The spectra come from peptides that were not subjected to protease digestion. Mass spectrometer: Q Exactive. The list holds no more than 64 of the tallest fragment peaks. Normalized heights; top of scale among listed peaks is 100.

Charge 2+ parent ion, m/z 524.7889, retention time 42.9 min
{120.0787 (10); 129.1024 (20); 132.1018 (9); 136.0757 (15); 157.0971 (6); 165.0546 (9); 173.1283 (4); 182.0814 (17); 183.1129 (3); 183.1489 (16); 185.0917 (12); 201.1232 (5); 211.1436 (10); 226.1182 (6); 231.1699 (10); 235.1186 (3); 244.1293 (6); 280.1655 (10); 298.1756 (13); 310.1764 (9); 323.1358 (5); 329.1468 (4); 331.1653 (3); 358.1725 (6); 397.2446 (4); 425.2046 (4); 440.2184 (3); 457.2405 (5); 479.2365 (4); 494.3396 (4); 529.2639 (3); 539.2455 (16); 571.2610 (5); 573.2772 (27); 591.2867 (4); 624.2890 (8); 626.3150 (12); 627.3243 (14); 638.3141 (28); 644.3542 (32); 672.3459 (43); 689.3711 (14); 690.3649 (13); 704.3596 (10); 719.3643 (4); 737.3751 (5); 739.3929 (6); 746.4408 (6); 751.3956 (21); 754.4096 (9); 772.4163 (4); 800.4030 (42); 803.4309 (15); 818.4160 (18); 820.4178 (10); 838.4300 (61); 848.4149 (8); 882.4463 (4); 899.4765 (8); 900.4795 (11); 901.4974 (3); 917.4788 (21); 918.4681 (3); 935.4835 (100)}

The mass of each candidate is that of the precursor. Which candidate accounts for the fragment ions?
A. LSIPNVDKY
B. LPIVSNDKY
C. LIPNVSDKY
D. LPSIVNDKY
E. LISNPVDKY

Choice D (LPSIVNDKY).

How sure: 99%
What each peak is: 182.0814 y1, 310.1764 y2, 425.2046 y3, 539.2455 y4, 638.3141 y5, 751.3956 y6, 838.4300 y7, 935.4835 y8, 211.1436 b2, 298.1756 b3, 739.3929 b7, 820.4178 y7-H2O, 917.4788 y8-H2O, 280.1655 b3-H2O, 183.1489 a2, 157.0971 internal PS-CO, 173.1283 internal SI-CO, 183.1129 internal SI-H2O, 185.0917 internal PS, 201.1232 internal SI, 244.1293 internal DK, 329.1468 internal VND, 358.1725 internal NDK, 397.2446 internal PSIV, 457.2405 internal VNDK, 626.3150 internal PSIVND, 136.0757 Y immonium